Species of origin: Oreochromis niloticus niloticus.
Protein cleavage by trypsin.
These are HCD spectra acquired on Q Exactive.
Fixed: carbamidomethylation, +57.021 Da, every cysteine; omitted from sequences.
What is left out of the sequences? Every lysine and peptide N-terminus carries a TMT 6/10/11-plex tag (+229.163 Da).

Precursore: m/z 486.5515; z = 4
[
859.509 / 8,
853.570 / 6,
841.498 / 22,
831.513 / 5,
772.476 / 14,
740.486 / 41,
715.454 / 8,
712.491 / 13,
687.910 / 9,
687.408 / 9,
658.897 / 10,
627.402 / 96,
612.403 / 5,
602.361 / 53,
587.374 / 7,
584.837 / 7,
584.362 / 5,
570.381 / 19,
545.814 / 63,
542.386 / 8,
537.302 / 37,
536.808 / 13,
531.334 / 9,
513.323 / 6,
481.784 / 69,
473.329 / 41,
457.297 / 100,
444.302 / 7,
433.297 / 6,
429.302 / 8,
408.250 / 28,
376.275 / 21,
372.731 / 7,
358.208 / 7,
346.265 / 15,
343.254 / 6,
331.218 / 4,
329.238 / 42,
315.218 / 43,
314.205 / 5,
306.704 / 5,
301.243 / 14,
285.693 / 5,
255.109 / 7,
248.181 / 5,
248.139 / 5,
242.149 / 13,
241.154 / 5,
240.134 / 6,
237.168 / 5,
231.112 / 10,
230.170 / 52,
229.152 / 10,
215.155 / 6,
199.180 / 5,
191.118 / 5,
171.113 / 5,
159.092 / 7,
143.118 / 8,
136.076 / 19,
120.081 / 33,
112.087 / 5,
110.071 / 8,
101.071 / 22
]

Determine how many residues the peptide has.
The peptide has 13 residues.

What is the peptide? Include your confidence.
VQIGLLQFADRPK, probability 0.99

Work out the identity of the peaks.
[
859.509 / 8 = ?,
853.570 / 6 = b6,
841.498 / 22 = ?,
831.513 / 5 = ?,
772.476 / 14 = ?,
740.486 / 41 = b5,
715.454 / 8 = ?,
712.491 / 13 = a5,
687.910 / 9 = y10++ isotope,
687.408 / 9 = y10++,
658.897 / 10 = y9++,
627.402 / 96 = b4,
612.403 / 5 = y3-NH3,
602.361 / 53 = y8++,
587.374 / 7 = ?,
584.837 / 7 = ?,
584.362 / 5 = ?,
570.381 / 19 = b3,
545.814 / 63 = y7++,
542.386 / 8 = a3,
537.302 / 37 = y7-NH3++,
536.808 / 13 = y7-H2O++,
531.334 / 9 = ?,
513.323 / 6 = ?,
481.784 / 69 = y6++,
473.329 / 41 = y2,
457.297 / 100 = b2,
444.302 / 7 = ?,
433.297 / 6 = ?,
429.302 / 8 = a2,
408.250 / 28 = y5++,
376.275 / 21 = y1,
372.731 / 7 = y4++,
358.208 / 7 = ?,
346.265 / 15 = ?,
343.254 / 6 = ?,
331.218 / 4 = ?,
329.238 / 42 = b1,
315.218 / 43 = y3++,
314.205 / 5 = ?,
306.704 / 5 = y3-NH3++,
301.243 / 14 = a1,
285.693 / 5 = ?,
255.109 / 7 = ?,
248.181 / 5 = ?,
248.139 / 5 = ?,
242.149 / 13 = QI internal,
241.154 / 5 = ?,
240.134 / 6 = ?,
237.168 / 5 = y2++,
231.112 / 10 = ?,
230.170 / 52 = cleaved tag,
229.152 / 10 = ?,
215.155 / 6 = ?,
199.180 / 5 = ?,
191.118 / 5 = ?,
171.113 / 5 = IG internal,
159.092 / 7 = ?,
143.118 / 8 = IG-CO internal,
136.076 / 19 = ?,
120.081 / 33 = imm. F,
112.087 / 5 = imm. R-NH3,
110.071 / 8 = ?,
101.071 / 22 = imm. Q
]

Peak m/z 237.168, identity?
Assignment for m/z 237.168: y2++, i.e. the last 2 residues (PK), charge 2+.